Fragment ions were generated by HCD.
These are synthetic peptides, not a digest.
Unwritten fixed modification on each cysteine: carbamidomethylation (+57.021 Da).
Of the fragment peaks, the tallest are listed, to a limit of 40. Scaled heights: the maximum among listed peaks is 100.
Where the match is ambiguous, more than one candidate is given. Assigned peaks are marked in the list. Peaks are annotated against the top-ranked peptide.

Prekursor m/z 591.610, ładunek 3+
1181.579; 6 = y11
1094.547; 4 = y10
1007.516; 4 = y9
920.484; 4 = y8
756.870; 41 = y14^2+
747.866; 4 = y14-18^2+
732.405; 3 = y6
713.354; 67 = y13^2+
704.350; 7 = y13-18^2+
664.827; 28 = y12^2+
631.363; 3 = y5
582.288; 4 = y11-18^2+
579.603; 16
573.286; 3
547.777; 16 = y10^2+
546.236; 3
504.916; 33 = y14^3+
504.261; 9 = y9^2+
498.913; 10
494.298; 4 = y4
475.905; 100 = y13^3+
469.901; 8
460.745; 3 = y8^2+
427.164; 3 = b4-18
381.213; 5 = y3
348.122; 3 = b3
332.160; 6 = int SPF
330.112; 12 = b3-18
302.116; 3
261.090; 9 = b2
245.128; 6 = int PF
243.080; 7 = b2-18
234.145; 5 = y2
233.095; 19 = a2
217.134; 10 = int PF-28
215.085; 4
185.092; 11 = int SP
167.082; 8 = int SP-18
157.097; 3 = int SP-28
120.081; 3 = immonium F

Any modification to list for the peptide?
None.

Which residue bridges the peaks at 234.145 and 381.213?
Gap: 147.068 | Match: phenylalanine (F) | Residue mass: 147.068

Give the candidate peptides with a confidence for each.
EMSPFSSSSTTHLFSK, firm, 99%